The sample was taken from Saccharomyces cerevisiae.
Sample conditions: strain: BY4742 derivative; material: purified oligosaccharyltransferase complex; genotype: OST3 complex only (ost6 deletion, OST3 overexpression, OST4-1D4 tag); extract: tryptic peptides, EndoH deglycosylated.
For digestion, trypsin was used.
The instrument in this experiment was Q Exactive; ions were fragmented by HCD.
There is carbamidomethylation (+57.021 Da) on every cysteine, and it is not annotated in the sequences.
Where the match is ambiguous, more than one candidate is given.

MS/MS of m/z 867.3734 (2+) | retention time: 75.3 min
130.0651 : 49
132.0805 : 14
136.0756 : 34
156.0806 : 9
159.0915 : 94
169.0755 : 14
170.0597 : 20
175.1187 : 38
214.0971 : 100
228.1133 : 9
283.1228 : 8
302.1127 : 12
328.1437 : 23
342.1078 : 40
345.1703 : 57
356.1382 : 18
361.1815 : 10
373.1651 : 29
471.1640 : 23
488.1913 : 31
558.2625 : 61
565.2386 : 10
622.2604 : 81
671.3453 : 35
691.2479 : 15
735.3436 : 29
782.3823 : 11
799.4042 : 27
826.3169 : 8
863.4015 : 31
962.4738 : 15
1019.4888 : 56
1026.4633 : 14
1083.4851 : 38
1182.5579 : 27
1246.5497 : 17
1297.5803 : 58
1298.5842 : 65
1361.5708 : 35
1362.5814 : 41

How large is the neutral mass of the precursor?
Evaluating 2 × (m/z − 1.00728) gives 1732.732 Da.

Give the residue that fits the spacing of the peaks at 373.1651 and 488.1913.
The gap amounts to 115.0262; the matching residue is aspartate (D) at residue mass 115.0269.

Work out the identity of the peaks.
136.0756 Y immonium
159.0915 W immonium
175.1187 y1
302.1127 int. WD
345.1703 a2
361.1815 y3
373.1651 b2
488.1913 b3
558.2625 y6-CH4SO
565.2386 y5
622.2604 y6
671.3453 y7-CH4SO
735.3436 y7
799.4042 y8-CH4SO
863.4015 y8
1019.4888 y10-CH4SO
1026.4633 y9
1083.4851 y10
1182.5579 y11-CH4SO
1246.5497 y11
1297.5803 y12-CH4SO
1298.5842 y12-CH4SO iso1
1361.5708 y12
1362.5814 y12 iso1

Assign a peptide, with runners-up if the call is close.
* WWDYGYQIGGM[Oxidation]ADR (0.99)

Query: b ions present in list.
b2 and b3.

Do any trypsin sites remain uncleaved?
None.